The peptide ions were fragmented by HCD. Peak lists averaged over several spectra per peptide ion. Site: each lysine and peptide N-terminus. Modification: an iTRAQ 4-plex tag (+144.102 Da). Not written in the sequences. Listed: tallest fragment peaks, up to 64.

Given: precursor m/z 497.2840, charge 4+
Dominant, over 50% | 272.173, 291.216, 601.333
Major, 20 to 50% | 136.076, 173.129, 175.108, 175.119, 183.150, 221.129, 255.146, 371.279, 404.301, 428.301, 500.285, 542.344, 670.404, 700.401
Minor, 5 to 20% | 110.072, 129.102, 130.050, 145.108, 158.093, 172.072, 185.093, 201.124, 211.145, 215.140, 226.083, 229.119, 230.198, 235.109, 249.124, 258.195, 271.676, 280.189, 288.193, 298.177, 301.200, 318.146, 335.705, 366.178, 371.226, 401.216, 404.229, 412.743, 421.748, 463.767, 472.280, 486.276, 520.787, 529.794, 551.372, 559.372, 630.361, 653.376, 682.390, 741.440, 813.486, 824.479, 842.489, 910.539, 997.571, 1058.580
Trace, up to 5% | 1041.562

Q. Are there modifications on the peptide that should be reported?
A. None to report.

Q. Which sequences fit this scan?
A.
* LLGNQATFSPIVTVEPR	0.99

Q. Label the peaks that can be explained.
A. 175.119 -> y1 | 272.173 -> y2 | 401.216 -> y3 | 500.285 -> y4 | 601.333 -> y5 | 700.401 -> y6 | 813.486 -> y7 | 910.539 -> y8 | 997.571 -> y9 | 258.195 -> b1 | 371.279 -> b2 | 428.301 -> b3 | 542.344 -> b4 | 670.404 -> b5 | 741.440 -> b6 | 842.489 -> b7 | 158.093 -> y1-NH3 | 255.146 -> y2-NH3 | 682.390 -> y6-H2O | 653.376 -> b5-NH3 | 824.479 -> b7-H2O | 1058.580 -> b9-H2O | 230.198 -> a1 | 172.072 -> int(GN) | 173.129 -> int(VT-CO) | 183.150 -> int(PI-CO) | 185.093 -> int(SP) | 201.124 -> int(VT) | 211.145 -> int(PI) | 221.129 -> int(TF-CO) | 229.119 -> int(VE) | 235.109 -> int(FS) | 249.124 -> int(TF) | 298.177 -> int(SPI) | 145.108 -> tag ion

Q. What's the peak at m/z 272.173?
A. Peak at m/z 272.173, assigned y2: the last 2 residues (PR), charge 1+.

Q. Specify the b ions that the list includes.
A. b1, b2, b3, b4, b5, b6 and b7.